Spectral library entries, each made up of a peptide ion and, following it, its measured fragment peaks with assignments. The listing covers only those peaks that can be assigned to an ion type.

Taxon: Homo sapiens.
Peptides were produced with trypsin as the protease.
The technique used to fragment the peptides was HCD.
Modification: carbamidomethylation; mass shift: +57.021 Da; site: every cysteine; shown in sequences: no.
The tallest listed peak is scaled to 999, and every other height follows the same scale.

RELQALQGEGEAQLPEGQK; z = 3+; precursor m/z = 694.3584
101.071 173 [Imm-Q],
102.055 137 [Imm-E],
129.102 124 [y1-H2O],
130.086 76 [y1-NH3],
147.112 109 [y1],
159.076 88 [int(GE-CO)],
169.060 27 [int(GE-H2O)],
185.129 26 [int(AL)],
186.088 30 [int(QG)],
187.071 267 [int(GE)],
200.103 143 [int(QA)],
227.102 81 [int(PE)],
242.150 22 [int(LQ)],
244.093 80 [int(GEG)],
258.108 88 [int(GEA)],
264.148 29 [b4++],
279.648 37 [y5++],
284.124 35 [int(PEG)],
299.669 86 [b5++],
315.130 44 [int(QGE)],
332.193 183 [y3],
356.208 33 [b6++],
373.133 26 [int(GEGE)],
391.212 30 [y7-H2O++],
399.235 31 [b3],
412.182 96 [int(PEGQ)],
448.749 87 [b8++],
461.234 20 [y4],
527.293 237 [b4],
540.272 40 [y5-H2O],
541.265 23 [y5-NH3],
558.287 999 [y5],
570.332 118 [a5],
598.330 627 [b5],
606.298 28 [b11++],
671.373 279 [y6],
676.820 28 [y13-H2O++],
711.413 502 [b6],
782.404 38 [y7-NH3],
799.430 156 [y7],
839.475 362 [b7],
870.466 200 [y8],
896.497 169 [b8],
1025.531 157 [b9],
1056.530 209 [y10],
1082.551 106 [b10],
1211.598 44 [b11],
1242.610 169 [y12],
1282.626 35 [b12]
Conf.: high

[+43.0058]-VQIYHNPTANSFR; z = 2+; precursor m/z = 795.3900
110.072 326 [Imm-H],
112.087 14 [Imm-R-NH3],
115.087 118 [a1],
120.081 49 [Imm-F],
136.076 92 [Imm-Y],
143.082 220 [b1],
158.092 24 [y1-NH3],
175.119 170 [y1],
214.155 57 [int(QI-CO)],
224.115 15 [int(HN-CO)],
242.150 62 [int(QI)],
243.146 21 [a2],
252.109 239 [int(HN)],
254.114 54 [b2-NH3],
271.140 999 [b2],
273.136 64 [int(YH-CO)],
301.130 160 [int(YH)],
305.161 13 [y2-NH3],
322.187 22 [y2],
356.230 50 [a3],
367.201 18 [b3-NH3],
384.225 361 [b3],
405.215 18 [int(QIY)],
409.218 15 [y3],
414.215 48 [int(IYH)],
415.172 112 [int(YHN)],
506.239 22 [y4-NH3],
522.255 105 [y9++],
528.256 17 [int(IYHN)],
542.271 18 [int(QIYH)],
547.289 43 [b4],
594.297 47 [y5],
603.787 19 [y10++],
684.347 73 [b5],
695.346 47 [y6],
715.357 46 [y12-H2O++],
715.849 79 [y12-NH3++],
770.390 12 [a6],
774.394 76 [y7-H2O],
781.356 12 [b6-NH3],
786.884 15 [precursor-NH3++],
792.400 972 [y7],
798.389 77 [b6],
889.422 91 [y8-NH3],
906.443 616 [y8],
1026.469 16 [y9-NH3],
1043.504 462 [y9],
1181.577 23 [b10],
1189.540 36 [y10-NH3],
1206.568 429 [y10],
1319.655 138 [y11]
Conf.: fairly high

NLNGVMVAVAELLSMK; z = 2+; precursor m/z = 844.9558
104.053 107 [Imm-M],
129.102 100 [y1-H2O],
130.086 24 [y1-NH3],
147.112 78 [y1],
172.071 114 [int(NG)],
183.112 129 [int(LS-H2O)],
200.139 776 [a2],
201.124 30 [int(LS)],
211.107 76 [b2-NH3],
228.133 554 [b2],
242.149 46 [int(AVA)],
271.139 252 [int(NGV)],
278.153 59 [y2],
285.156 22 [int(LNG)],
324.165 23 [b3-H2O],
325.149 83 [b3-NH3],
342.175 111 [b3],
365.184 235 [y3],
382.170 52 [b4-NH3],
399.197 261 [b4],
402.179 62 [int(NGVM)],
470.270 166 [a5],
478.268 121 [y4],
481.240 145 [b5-NH3],
498.265 197 [b5],
591.352 145 [y5],
612.278 80 [b6-NH3],
629.307 25 [b6],
711.346 61 [b7-NH3],
720.394 157 [y6],
728.381 29 [b7],
791.427 318 [y7],
890.497 273 [y8],
961.535 658 [y9],
1060.604 430 [y10],
1191.642 999 [y11],
1290.709 104 [y12],
1347.734 263 [y13],
1443.755 20 [y14-H2O],
1444.746 49 [y14-NH3],
1461.779 294 [y14]
Conf.: high

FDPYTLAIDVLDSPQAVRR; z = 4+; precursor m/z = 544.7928
112.088 12 [Imm-R-NH3],
120.082 128 [Imm-F],
136.077 57 [Imm-Y],
157.134 81 [int(LA-CO)],
175.120 195 [y1],
185.094 12 [int(SP)],
185.129 45 [int(LA)],
185.166 49 [int(VL-CO)],
187.109 129 [int(DV-CO)],
187.145 34 [int(TL-CO)],
201.124 30 [int(ID-CO)],
213.161 11 [int(VL)],
215.104 54 [int(DV)],
215.140 39 [int(TL)],
226.120 41 [int(PQ)],
229.119 97 [int(ID)],
233.130 144 [int(PY-CO)],
235.109 68 [a2],
261.125 112 [int(PY)],
263.104 73 [b2],
265.118 11 [int(YT)],
286.178 12 [int(TLA)],
300.156 50 [int(AID)],
328.188 37 [int(IDV)],
344.163 219 [int(PYT-H2O)],
355.211 52 [y6-NH3++],
362.173 101 [int(PYT)],
363.724 118 [y6++],
398.234 36 [y7-H2O++],
398.730 42 [y7-NH3++],
407.240 999 [y7++],
413.265 14 [y3-NH3],
455.751 10 [y8-H2O++],
464.754 217 [y8++],
475.258 15 [int(PYTL)],
484.305 60 [y4-NH3],
518.300 11 [y14+++],
521.297 287 [y9++],
552.328 25 [int(PQAVR)],
570.831 315 [y10++],
606.262 47 [b5-H2O],
612.360 34 [y5-NH3],
624.267 47 [b5],
628.345 420 [y11++],
684.886 79 [y12++],
685.385 85 [y12++ M+1],
709.415 85 [y6-NH3],
719.343 45 [b6-H2O],
726.434 28 [y6],
737.353 79 [b6],
776.950 23 [y14++],
790.376 22 [b7-H2O],
796.449 65 [y7-NH3],
808.390 99 [b7],
813.471 48 [y7],
827.472 31 [y15++],
909.011 12 [y16++],
911.481 56 [y8-NH3],
1024.559 14 [y9-NH3]
Conf.: high

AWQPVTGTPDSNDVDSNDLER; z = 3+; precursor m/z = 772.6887
159.093 39 [Imm-W],
175.120 83 [y1],
213.087 49 [int(PD)],
230.131 68 [a2],
258.125 411 [b2],
298.177 57 [int(PVT)],
317.111 42 [int(DSN)],
325.189 38 [int(QPV)],
386.183 254 [b3],
417.246 54 [y3],
456.248 46 [int(PVTGT)],
529.190 183 [int(PDSND)],
646.318 58 [y5],
683.356 60 [b6],
729.814 91 [y13-NH3++],
733.352 388 [y6],
738.323 438 [y13++],
831.351 50 [y7-NH3],
841.422 176 [b8],
848.379 999 [y7],
947.451 71 [y8],
957.426 67 [y18-NH3++],
965.942 92 [y18++],
1062.468 183 [y9],
1176.535 55 [y10],
1263.535 85 [y11],
1475.630 266 [y13]
Conf.: high